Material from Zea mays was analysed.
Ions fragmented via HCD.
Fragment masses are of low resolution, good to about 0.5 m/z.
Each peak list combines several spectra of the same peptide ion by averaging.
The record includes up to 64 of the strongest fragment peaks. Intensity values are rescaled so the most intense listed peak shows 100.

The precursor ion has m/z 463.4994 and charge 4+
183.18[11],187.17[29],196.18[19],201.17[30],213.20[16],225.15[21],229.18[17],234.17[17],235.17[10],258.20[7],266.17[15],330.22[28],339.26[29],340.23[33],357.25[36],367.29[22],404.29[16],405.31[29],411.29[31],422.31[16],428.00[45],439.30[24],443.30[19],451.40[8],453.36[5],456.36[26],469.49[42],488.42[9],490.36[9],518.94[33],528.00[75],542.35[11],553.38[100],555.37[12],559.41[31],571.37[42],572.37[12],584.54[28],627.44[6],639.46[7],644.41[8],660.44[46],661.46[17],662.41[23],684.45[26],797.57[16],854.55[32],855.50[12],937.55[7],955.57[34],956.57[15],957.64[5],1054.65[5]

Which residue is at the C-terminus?
K (lysine).

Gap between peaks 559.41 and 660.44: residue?
A difference of 101.03 is observed; it matches threonine (T), residue mass 101.05.

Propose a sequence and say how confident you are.
QLDVDILVTGHTHQFK
Probability correct: 99%

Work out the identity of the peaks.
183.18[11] ?,187.17[29] ?,196.18[19] ?,201.17[30] ?,213.20[16] ?,225.15[21] b2-NH3,229.18[17] ?,234.17[17] ?,235.17[10] ?,258.20[7] ?,266.17[15] ?,330.22[28] ?,339.26[29] b3-H2O,340.23[33] b3-NH3,357.25[36] b3,367.29[22] ?,404.29[16] y3-H2O,405.31[29] y3-NH3,411.29[31] ?,422.31[16] y3,428.00[45] y11^3 or y7^2,439.30[24] b4-NH3,443.30[19] ?,451.40[8] ?,453.36[5] ?,456.36[26] b4,469.49[42] y8-H2O^2,488.42[9] ?,490.36[9] b9-H2O^2,518.94[33] b10-H2O^2 or y9-H2O^2,528.00[75] y9^2 or b10^2,542.35[11] y4-NH3,553.38[100] b5-H2O,555.37[12] ?,559.41[31] y4,571.37[42] b5,572.37[12] b5 iso1,584.54[28] y10^2,627.44[6] ?,639.46[7] ?,644.41[8] ?,660.44[46] y5,661.46[17] y5 iso1,662.41[23] ?,684.45[26] b6,797.57[16] b7 or y6,854.55[32] y7,855.50[12] y7 iso1,937.55[7] y8-H2O,955.57[34] y8,956.57[15] y8 iso1,957.64[5] ?,1054.65[5] ?